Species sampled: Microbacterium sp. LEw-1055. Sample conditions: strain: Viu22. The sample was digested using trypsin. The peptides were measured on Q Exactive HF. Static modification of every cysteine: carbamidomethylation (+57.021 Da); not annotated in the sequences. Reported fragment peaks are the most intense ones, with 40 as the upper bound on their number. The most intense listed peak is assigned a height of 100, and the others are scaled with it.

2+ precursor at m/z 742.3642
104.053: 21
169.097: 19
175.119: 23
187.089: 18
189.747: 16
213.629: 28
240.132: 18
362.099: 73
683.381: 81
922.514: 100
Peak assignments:
175.119,y1
683.381,y7
922.514,y10
362.099,b3
169.097,internal-PA
104.053,immonium M
Proposed sequence: MDDLSPAAPAAPATR [90%]
Molecular formula: C62H102N18O22S
Calculated monoisotopic mass: 1482.7137 Da
Precursor error: +0.1 ppm
Explained intensity: 80%
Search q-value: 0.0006
Order not shown by the fragments: M1-D3, L4-S5, P6-A8, P9-T14